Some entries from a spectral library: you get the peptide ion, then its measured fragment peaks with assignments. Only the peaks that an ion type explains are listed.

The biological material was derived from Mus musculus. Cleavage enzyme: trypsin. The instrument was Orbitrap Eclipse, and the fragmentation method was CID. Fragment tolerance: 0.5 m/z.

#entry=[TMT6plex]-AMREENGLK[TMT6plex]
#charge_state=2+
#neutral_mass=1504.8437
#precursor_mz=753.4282
301.18 : 2 <b1>
376.24 : 13 <y1>
432.23 : 3 <b2>
489.24 : 3 <y2>
537.79 : 2 <y7²⁺>
546.28 : 15 <y3>
588.31 : 6 <b3>
603.39 : 3 <y8²⁺>
643.30 : 4 <y4-NH3>
660.40 : 19 <y4>
661.39 : 2 <y4 isotope>
717.34 : 7 <b4>
744.73 : 100 <p-H2O²⁺>
771.40 : 4 <y5-H2O>
789.40 : 8 <y5>
818.30 : 2 <a5>
829.35 : 2 <b5-NH3>
846.31 : 18 <b5>
847.16 : 2 <b5 isotope>
900.49 : 7 <y6-H2O>
918.43 : 9 <y6>
960.37 : 6 <b6>
1017.44 : 4 <b7>
1102.49 : 7 <a8>
1130.46 : 16 <b8>
1131.55 : 2 <b8 isotope>
1205.52 : 2 <y8>
Certainty: 99%

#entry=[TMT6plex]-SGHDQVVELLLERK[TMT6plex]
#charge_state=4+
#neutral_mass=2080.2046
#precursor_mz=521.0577
256.16 : 7 <b3²⁺>
313.69 : 19 <b4²⁺>
374.24 : 5 <b2>
377.75 : 50 <b5²⁺>
387.89 : 2 <y4²⁺>
427.30 : 27 <b6²⁺>
444.43 : 4 <y5²⁺>
476.89 : 6 <b7²⁺>
483.36 : 2 <a3>
501.00 : 13 <y6²⁺>
511.22 : 11 <b3>
541.44 : 5 <b8²⁺>
565.42 : 35 <y7²⁺>
597.83 : 5 <b9²⁺>
614.99 : 100 <y8²⁺>
626.29 : 8 <b4>
627.36 : 1 <b4 isotope>
664.50 : 52 <y9²⁺>
728.59 : 23 <y10²⁺>
786.10 : 12 <y11²⁺>
Certainty: 99%

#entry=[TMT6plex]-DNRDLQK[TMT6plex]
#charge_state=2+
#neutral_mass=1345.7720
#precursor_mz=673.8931
345.14 : 4 <b1>
376.24 : 10 <y1>
486.20 : 2 <y2-H2O>
493.17 : 9 <y6-H2O²⁺ or y6-NH3²⁺>
501.75 : 100 <y6²⁺>
504.15 : 3 <y2>
587.28 : 5 <a3>
615.22 : 4 <b3>
617.28 : 17 <y3>
665.02 : 82 <p-H2O²⁺>
713.35 : 2 <b4-NH3>
714.29 : 2 <y4-H2O>
730.24 : 15 <b4>
732.26 : 7 <y4>
971.44 : 10 <b6>
972.55 : 3 <b6 isotope>
1002.55 : 7 <y6>
Certainty: 98%

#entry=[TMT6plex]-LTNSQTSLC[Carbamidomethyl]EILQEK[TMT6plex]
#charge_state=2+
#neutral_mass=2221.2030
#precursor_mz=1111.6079
343.24 : 15 <b1>
376.32 : 48 <y1>
505.33 : 48 <y2>
506.27 : 15 <y2 isotope>
558.35 : 24 <b3>
616.33 : 19 <y3-NH3>
633.35 : 66 <y3>
634.42 : 20 <y3 isotope>
645.22 : 24 <b4>
746.35 : 100 <y4>
747.41 : 39 <y4 isotope>
773.35 : 51 <b5>
774.35 : 29 <b5 isotope>
859.43 : 44 <y5>
874.28 : 47 <b6>
875.41 : 29 <b6 isotope>
944.40 : 22 <b7-NH3>
961.37 : 30 <b7>
988.52 : 32 <y6>
989.53 : 25 <y6 isotope>
1056.42 : 25 <b8-H2O>
1074.48 : 35 <b8>
1148.52 : 46 <y7>
1261.60 : 31 <y8>
1262.65 : 29 <y8 isotope>
1348.56 : 34 <y9>
1363.59 : 41 <b10>
1449.66 : 29 <y10>
1476.58 : 32 <b11>
1589.64 : 24 <b12>
Certainty: 99%

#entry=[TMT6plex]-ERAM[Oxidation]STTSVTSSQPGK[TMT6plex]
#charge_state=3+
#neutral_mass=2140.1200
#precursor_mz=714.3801
265.63 : 4 <y3²⁺>
376.18 : 6 <y1>
433.39 : 7 <y2>
530.28 : 90 <y3>
531.36 : 15 <y3 isotope>
555.28 : 3 <b8²⁺>
595.86 : 3 <b9-H2O²⁺>
604.85 : 9 <b9²⁺>
655.31 : 12 <b10²⁺>
658.28 : 7 <y4>
689.98 : 7 <b11-H2O²⁺>
699.16 : 11 <b11²⁺>
705.29 : 46 <y12²⁺>
733.52 : 9 <b12-H2O²⁺ or b4>
742.38 : 11 <b12²⁺>
745.31 : 5 <y5>
746.38 : 1 <y5 isotope>
792.43 : 13 <a5>
797.46 : 38 <b13-H2O²⁺>
806.46 : 100 <b13²⁺>
832.35 : 6 <y6>
833.40 : 2 <y6 isotope>
933.34 : 5 <y7>
934.42 : 2 <y7 isotope>
1208.72 : 3 <b9>
1483.66 : 2 <b12>
1611.67 : 2 <b13>
Certainty: 99%